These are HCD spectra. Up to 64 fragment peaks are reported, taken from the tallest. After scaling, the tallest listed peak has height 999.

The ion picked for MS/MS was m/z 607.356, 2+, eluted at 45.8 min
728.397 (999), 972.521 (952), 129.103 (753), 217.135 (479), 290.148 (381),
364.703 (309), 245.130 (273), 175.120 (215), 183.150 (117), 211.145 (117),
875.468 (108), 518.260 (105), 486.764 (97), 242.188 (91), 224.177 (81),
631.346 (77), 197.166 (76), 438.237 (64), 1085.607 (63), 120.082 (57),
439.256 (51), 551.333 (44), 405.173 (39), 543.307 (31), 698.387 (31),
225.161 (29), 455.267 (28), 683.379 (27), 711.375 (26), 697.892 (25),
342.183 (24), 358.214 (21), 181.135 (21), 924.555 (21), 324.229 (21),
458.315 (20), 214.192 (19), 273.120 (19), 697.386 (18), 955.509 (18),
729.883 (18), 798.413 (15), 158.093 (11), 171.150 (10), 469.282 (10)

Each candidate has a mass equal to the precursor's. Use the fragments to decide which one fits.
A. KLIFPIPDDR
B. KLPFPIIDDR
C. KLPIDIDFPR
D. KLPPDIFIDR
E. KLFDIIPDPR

B, which is KLPFPIIDDR.

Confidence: secure
Fragment annotation: 120.082 [immonium F], 158.093 [y1-NH3], 175.120 [y1], 183.150 [int LP-CO], 211.145 [int LP], 214.192 [a2], 217.135 [int PF-CO], 224.177 [b2-H2O], 225.161 [b2-NH3], 242.188 [b2], 245.130 [int PF], 273.120 [y2-NH3], 290.148 [y2], 324.229 [int PII], 342.183 [int PFP], 358.214 [int LPF], 364.703 [y6 2+], 405.173 [y3], 438.237 [y7 2+], 439.256 [int PIID], 455.267 [int LPFP], 469.282 [b4-NH3], 486.764 [y8 2+], 518.260 [y4], 543.307 [y9 2+], 631.346 [y5], 683.379 [int PFPIID], 711.375 [y6-NH3], 728.397 [y6], 875.468 [y7], 924.555 [b8], 972.521 [y8], 1085.607 [y9]